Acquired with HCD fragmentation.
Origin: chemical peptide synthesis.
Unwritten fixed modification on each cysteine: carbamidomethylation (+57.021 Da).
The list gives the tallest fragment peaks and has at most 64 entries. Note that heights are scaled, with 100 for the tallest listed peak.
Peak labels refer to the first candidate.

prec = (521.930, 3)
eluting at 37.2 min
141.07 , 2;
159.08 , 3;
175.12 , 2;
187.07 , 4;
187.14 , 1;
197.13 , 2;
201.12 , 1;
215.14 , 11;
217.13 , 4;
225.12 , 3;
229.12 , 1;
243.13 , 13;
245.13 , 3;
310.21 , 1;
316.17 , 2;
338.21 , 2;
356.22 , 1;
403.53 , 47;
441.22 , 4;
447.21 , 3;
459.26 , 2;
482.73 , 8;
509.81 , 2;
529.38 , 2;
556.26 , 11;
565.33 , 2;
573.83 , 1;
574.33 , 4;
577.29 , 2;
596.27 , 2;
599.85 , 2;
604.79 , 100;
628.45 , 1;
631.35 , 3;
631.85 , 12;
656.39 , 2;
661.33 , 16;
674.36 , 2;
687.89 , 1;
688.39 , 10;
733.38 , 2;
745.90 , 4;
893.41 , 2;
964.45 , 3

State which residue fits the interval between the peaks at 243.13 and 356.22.
Between the peaks lies a gap of 113.09, matching leucine or isoleucine (L/I), for which the residue mass is 113.08.

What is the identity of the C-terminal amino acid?
R, that is, arginine.

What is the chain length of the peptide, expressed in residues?
Length: 13 residues.

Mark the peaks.
175.12 = y1 +R; 577.29 = y4 +CNK; 733.38 = y6 +GV; 893.41 = y7 +C; 447.21 = y7++; 964.45 = y8 +A; 482.73 = y8++; 556.26 = y9++ +F; 604.79 = y10++ +P; 403.53 = y10+++; 661.33 = y11++ +L; 441.22 = y11+++; 243.13 = b2 +EL; 356.22 = b3 +L; 596.27 = y10-NH3++; 225.12 = b2-H2O; 338.21 = b3-H2O; 215.14 = a2; 217.13 = int. PF-CO; 245.13 = int. PF; 316.17 = int. PFA

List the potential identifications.
1) ELLPFACGVCNKR: 0.99